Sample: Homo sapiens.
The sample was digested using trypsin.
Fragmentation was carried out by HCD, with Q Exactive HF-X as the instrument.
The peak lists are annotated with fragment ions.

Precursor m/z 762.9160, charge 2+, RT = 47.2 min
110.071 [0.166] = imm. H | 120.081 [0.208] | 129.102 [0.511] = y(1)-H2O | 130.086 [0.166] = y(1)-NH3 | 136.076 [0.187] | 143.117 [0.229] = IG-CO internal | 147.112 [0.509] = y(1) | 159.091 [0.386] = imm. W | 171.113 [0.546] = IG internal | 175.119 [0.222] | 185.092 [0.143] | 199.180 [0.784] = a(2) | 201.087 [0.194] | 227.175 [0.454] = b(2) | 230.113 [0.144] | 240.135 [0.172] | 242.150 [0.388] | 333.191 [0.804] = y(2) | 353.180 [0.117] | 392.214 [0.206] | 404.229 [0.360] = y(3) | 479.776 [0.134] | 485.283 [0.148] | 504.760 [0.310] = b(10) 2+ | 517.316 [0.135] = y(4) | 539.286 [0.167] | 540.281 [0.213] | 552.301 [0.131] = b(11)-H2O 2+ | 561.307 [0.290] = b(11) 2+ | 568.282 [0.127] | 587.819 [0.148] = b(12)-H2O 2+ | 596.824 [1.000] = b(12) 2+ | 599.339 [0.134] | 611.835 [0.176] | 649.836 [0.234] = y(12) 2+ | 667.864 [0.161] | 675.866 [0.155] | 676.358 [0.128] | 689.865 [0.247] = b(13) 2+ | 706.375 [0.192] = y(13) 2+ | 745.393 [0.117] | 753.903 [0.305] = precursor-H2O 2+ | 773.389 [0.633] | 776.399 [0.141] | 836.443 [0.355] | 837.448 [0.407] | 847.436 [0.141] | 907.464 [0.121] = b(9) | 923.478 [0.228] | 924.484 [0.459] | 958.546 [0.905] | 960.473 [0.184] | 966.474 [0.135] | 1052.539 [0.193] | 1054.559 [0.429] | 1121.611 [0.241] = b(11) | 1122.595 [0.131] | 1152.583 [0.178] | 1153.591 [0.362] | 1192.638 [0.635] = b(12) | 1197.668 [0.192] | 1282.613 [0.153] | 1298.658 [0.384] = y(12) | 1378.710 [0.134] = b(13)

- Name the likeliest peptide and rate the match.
  IIGSGGREHTLAWK
Certainty: 0.99
Other candidates: -

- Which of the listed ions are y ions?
  y1, y2, y3, y4, y12 and y13.

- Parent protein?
  Trifunctional purine biosynthetic protein adenosine-3 (GART, P22102), residues 7 to 20.

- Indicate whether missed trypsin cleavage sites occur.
  Yes, 1: after R7.